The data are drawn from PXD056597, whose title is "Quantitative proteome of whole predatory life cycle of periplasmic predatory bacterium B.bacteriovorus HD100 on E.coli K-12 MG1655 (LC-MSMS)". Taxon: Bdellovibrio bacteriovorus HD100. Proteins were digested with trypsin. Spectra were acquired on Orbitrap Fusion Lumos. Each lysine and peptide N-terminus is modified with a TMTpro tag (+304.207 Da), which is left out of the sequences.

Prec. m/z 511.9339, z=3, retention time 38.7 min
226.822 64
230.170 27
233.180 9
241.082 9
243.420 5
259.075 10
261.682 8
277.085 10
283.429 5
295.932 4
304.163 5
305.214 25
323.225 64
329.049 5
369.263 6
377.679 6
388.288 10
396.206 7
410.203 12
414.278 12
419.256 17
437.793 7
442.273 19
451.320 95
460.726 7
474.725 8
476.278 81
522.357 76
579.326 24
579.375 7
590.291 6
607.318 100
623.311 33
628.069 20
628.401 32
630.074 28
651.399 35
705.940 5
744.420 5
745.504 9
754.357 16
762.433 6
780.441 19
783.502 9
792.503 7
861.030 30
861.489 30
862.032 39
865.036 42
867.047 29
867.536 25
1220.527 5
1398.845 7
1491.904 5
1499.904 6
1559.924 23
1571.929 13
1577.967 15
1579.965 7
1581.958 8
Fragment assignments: 451.320 y(1) +K | 522.357 y(2) +A | 261.682 y(2)++ | 651.399 y(3) +E | 780.441 y(4) +E | 419.256 b(1) +N | 476.278 b(2) +G | 607.318 b(3) +M | 754.357 b(4) +M[Oxidation] | 762.433 y(4)-H2O | 590.291 b(3)-NH3 | 579.326 a(3) | 305.214 cleaved tag
Candidates, best first:
1. NGMM[Oxidation]EEAK	0.99
Molecular formula: C51[13C]14H110N12[15N]4O21S2
Theoretical neutral mass: 1532.7824 Da
Matched intensity: 40%
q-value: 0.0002